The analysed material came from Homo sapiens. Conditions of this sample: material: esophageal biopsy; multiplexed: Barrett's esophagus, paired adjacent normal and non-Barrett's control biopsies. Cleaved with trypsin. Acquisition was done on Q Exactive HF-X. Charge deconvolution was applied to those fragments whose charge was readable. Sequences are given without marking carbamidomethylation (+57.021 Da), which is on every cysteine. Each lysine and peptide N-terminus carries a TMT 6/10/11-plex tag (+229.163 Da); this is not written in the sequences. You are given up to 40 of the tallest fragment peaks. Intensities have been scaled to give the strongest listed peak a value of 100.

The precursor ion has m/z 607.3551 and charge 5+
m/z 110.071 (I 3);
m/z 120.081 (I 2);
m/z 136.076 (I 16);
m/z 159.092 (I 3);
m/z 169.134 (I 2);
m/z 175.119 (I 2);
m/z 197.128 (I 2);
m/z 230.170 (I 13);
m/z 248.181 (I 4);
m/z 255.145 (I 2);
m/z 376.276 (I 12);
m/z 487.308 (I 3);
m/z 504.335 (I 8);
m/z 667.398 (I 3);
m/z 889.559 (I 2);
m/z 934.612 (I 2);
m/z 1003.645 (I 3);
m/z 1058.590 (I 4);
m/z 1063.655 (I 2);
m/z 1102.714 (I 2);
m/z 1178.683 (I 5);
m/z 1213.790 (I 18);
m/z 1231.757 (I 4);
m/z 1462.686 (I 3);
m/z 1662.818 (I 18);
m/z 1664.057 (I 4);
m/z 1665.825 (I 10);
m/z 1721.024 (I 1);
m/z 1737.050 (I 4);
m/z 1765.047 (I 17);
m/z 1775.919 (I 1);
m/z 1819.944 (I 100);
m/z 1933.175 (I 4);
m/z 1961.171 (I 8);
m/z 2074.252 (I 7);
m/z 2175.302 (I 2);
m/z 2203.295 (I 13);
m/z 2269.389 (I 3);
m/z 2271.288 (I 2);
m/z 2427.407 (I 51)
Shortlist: {"LKAYEDQTKPVLEYYQK": "99%"}
Formula: C130[13C]16H230N26[15N]4O38 | Error: -0.5 ppm | From protein: GTP:AMP phosphotransferase AK3, mitochondrial (AK3, Q9UIJ7) | Protein's organism: Homo sapiens
Peaks accounted for:
imm. Y 136.076
intact tag 230.170
y1 376.276
y2-NH3 487.308
y2 504.335
y3 667.398
b4 934.612
b5 1063.655
b6 1178.683
a9 1737.050
b9 1765.047
a11 1933.175
b11 1961.171
b12 2074.252
a13 2175.302
b13 2203.295